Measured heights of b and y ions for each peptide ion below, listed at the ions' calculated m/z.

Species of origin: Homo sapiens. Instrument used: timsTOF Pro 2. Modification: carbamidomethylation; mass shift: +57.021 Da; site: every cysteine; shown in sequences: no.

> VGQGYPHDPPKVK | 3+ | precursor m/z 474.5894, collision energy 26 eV
285.1557	300 b3
410.7374	999 y7^2+
459.2638	916 y8^2+
471.3289	816 y4
540.7955	341 y9^2+
568.3817	733 y5
569.3062	475 y10^2+
588.7935	316 b11^2+
661.8462	200 y12^2+
854.3792	100 b8
917.5203	92 y8
1137.6051	533 y10

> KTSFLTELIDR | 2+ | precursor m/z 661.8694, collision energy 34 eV
290.1459	999 y2
403.2299	588 y3
516.3140	506 y4
577.3344	397 b5
645.3566	274 y5
746.4043	794 y6
807.4247	164 b7
859.4883	164 y7
1006.5568	616 y8
1093.5887	931 y9
1148.6198	150 b10
1194.6365	493 y10

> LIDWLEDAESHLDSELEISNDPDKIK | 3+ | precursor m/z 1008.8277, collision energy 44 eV
260.1969	705 y2
342.2024	970 b3
388.2918	362 y3
515.2824	588 y9^2+
528.2817	920 b4
600.3715	705 y5
636.3457	519 y11^2+
641.3657	323 b5
715.3985	108 y6
812.8781	353 b14^2+
829.4414	225 y7
877.3994	999 b15^2+
885.4352	225 b7
916.4734	264 y8
956.4724	235 b8
970.4840	343 y17^2+
1029.5575	98 y9
1035.0052	500 y18^2+
1070.5238	450 y19^2+
1085.5150	304 b9
1098.5208	460 b19^2+
1128.0374	98 y20^2+
1158.6001	793 y10
1192.5586	646 y21^2+
1213.0557	392 b21^2+
1249.1007	108 y22^2+
1271.6842	108 y11
1342.1403	108 y23^2+
1399.6538	98 y24^2+
1422.6899	509 b12

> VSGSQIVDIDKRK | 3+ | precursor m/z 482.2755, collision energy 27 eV
303.2139	526 y2
331.1612	263 b4
431.3089	463 y3
437.2613	463 y7^2+
459.2198	368 b5
493.8033	967 y8^2+
546.3358	579 y4
601.3486	957 y10^2+
629.8593	231 y11^2+
659.4199	999 y5
673.3754	263 y12^2+
774.4468	473 y6
873.5153	536 y7
986.5993	294 y8
1114.6578	231 y9

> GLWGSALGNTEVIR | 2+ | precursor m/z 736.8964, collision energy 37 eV
288.2030	109 y2
357.1921	247 b3
387.2714	504 y3
414.2136	999 b4
501.2456	247 b5
516.3140	297 y4
572.2827	455 b6
617.3617	267 y5
685.3668	425 b7
731.4046	455 y6
742.3882	237 b8
788.4261	821 y7
901.5101	129 y8
957.4789	346 b10
972.5472	267 y9
1059.5793	356 y10
1116.6007	208 y11
1302.6801	109 y12

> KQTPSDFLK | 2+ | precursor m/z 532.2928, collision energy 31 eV
257.1608	162 b2
358.2085	691 b3
407.2653	323 y3
522.2922	999 y4
609.3243	338 y5
657.3203	529 b6
706.3770	838 y6
804.3887	455 b7
807.4247	602 y7
917.4727	147 b8
935.4833	162 y8

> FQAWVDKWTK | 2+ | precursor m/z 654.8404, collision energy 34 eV
347.1714	806 b3
562.3348	999 y4
776.4301	771 y6
962.5094	193 y7
1033.5465	701 y8

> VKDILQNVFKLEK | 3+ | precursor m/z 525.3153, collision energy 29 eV
228.1707	196 b2
343.1976	555 b3
389.2395	666 y3
439.2607	102 y7^2+
456.2816	572 b4
503.2900	196 y8^2+
517.3344	658 y4
559.8320	819 y9^2+
569.3657	495 b5
616.3741	239 y10^2+
664.4028	999 y5
673.8876	692 y11^2+
697.4243	94 b6
714.4165	85 b12^2+
737.9351	871 y12^2+
763.4713	580 y6
811.4672	418 b7
877.5142	230 y7
910.5356	341 b8
1005.5728	213 y8
1118.6569	85 y9

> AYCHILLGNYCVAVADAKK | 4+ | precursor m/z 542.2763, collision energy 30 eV
346.2449	494 y3
461.2718	999 y4
521.7606	438 b9^2+
532.1973	337 b4
532.3090	629 y5
562.7921	528 y10^2+
603.2922	326 b10^2+
631.3774	842 y6
645.2814	629 b5
702.4145	797 y7
758.3654	270 b6
801.4829	258 y8
871.4495	236 b7
928.4709	236 b8
961.5135	404 y9
1042.5139	382 b9

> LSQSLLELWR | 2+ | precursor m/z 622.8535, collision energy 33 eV
361.1983	419 y2
474.2823	564 y3
603.3250	886 y4
716.4090	951 y5
829.4930	370 y6
916.5251	210 y7
1044.5836	999 y8
1131.6157	322 y9

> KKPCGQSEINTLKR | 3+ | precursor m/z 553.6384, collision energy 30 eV
416.2980	649 y3
514.7633	402 b9^2+
517.3456	934 y4
631.3886	597 y5
701.8590	973 y12^2+
744.4727	726 y6
873.5153	130 y7
960.5472	921 y8
1028.5193	623 b9
1088.6058	999 y9
1142.5623	169 b10
1145.6273	804 y10

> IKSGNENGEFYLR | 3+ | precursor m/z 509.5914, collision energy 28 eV
329.2183	290 b3
451.2664	970 y3
500.2827	637 b5
598.3348	999 y4
707.3415	608 y12^2+
727.3774	304 y5
929.4323	984 b9
1198.5487	319 y10
1285.5808	927 y11

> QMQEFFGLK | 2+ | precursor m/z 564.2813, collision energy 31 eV
260.1969	314 y2
317.2183	999 y3
464.2867	173 y4
611.3552	619 y5
740.3978	405 y6
868.4564	644 y7
981.4499	231 b8

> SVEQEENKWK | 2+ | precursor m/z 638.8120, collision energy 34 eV
333.1921	555 y2
461.2871	139 y3
575.3300	361 y4
704.3726	305 y5
833.4152	291 y6
944.4319	999 b8
961.4738	583 y7
1090.5164	153 y8